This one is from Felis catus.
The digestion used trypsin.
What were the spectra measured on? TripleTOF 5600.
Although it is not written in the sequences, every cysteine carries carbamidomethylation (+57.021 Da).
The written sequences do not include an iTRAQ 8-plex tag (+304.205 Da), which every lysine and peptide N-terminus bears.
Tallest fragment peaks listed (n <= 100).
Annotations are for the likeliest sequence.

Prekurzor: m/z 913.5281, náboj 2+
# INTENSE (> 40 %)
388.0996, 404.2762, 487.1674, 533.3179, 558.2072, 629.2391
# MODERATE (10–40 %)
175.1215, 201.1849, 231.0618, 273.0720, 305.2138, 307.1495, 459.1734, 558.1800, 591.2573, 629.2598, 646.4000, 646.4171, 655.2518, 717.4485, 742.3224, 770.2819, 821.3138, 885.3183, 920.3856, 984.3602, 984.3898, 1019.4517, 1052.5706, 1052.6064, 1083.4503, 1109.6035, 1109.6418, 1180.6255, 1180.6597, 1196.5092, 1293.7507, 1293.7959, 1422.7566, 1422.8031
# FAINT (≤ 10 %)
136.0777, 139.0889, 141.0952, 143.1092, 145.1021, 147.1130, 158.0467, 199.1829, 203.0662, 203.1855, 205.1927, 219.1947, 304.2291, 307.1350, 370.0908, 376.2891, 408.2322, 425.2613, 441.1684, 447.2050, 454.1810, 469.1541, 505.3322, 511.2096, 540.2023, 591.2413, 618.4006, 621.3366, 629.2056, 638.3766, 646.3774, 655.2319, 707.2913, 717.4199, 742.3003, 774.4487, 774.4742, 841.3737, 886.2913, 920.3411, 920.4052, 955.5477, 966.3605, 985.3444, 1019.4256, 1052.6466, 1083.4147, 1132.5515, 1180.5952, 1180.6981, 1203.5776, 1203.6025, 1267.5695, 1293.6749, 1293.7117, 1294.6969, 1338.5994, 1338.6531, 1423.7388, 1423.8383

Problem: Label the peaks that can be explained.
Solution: y1 175.1215, y3 425.2613, y5 638.3766, y8 955.5477, y9 1052.6064, y10 1109.6035, y11 1180.6597, y12 1293.7507, y13 1422.8031, b1 404.2762, b2 533.3179, b3 646.4000, b4 717.4485, b5 774.4742, y3-17 408.2322, y5-17 621.3366, a1 376.2891, a2 505.3322, a3 618.4006, whole tag 305.2138

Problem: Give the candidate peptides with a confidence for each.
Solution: VEIAGPGFINVHLR
P(correct): 99%
Other contenders: n/a

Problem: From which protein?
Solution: Arginine--tRNA ligase, cytoplasmic (WWC1, A0ABI7YVE8), residues 1303 to 1316.